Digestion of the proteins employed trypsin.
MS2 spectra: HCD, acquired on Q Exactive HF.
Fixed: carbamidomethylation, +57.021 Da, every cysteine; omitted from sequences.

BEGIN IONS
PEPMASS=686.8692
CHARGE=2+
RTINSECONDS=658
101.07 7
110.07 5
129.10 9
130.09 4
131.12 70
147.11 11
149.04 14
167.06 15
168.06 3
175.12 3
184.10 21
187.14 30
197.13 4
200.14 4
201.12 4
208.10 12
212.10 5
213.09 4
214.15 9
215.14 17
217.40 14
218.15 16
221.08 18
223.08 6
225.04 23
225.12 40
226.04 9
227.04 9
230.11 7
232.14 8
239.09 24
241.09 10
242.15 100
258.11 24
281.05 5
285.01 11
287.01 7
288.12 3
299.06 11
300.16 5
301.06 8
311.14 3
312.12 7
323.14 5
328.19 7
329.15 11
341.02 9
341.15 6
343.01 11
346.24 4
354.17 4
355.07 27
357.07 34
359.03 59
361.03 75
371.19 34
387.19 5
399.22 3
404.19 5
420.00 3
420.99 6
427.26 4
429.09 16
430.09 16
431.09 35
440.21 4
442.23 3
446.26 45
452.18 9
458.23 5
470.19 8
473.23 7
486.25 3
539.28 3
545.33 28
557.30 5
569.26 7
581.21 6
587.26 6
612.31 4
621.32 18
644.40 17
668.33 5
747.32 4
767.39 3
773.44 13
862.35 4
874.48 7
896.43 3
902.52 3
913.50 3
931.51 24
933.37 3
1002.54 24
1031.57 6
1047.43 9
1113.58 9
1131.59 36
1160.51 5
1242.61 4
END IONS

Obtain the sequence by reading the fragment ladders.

From precursor m/z 686.8692 and charge 2+, the neutral mass comes to 1371.724 Da.

y series read C-terminus first; origin at water plus a proton (19.018):
y1 147.11: +128.09 = K
y2 218.15: +71.04 = A
y ion 446.26: +228.11 = a gap, perhaps D + L/I, or E + V, or M + P
y ion 545.33: +99.07 = V
y ion 644.40: +99.07 = V
y ion 773.44: +129.04 = E
y ion 931.51: +158.07 = a gap, perhaps A + S, or G + T
y ion 1002.54: +71.03 = A
y ion 1131.59: +129.05 = E
From the final y ion to the full peptide (MH+): 241.14 = a gap, perhaps L/I + Q

b ions: N-terminus first, starting mass one proton (1.007):
b2 242.15: +241.14 = a gap, perhaps L/I + Q
b3 371.19: +129.04 = E
b4 442.23: +71.04 = A

These steps get as far as [241.14 Da]EA[158.07 Da]EVV[228.11 Da]AK, leaving the gaps open.

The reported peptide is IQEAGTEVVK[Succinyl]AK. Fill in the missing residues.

241.14: IQ, 241.143 by calculation
158.07: GT, 158.069 by calculation
228.11: K[Succinyl], 228.111 by calculation
The peptide's calculated mass is 1371.725 Da.

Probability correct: 0.99
Marked peaks:
ion	m/z
Q immonium	101.07
y1-H2O	129.10
y1-NH3	130.09
y1	147.11
y2-H2O	200.14
y2-NH3	201.12
internal AGT-H2O	212.10
a2	214.15
y2	218.15
b2-NH3	225.12
internal AGT	230.11
b2	242.15
internal EAG	258.11
internal GTE	288.12
internal QEA-H2O	311.14
internal EVV	328.19
internal QEA	329.15
b3-NH3	354.17
b3	371.19
internal GTEV	387.19
internal VK[Succinyl]A	399.22
internal VVK[Succinyl]	427.26
b4	442.23
y3	446.26
y4	545.33
y10-H2O++	557.30
y11-H2O++	621.32
y5	644.40
y6	773.44
y8-H2O	913.50
y8	931.51
y9	1002.54
y10-H2O	1113.58
y10	1131.59
y11-NH3	1242.61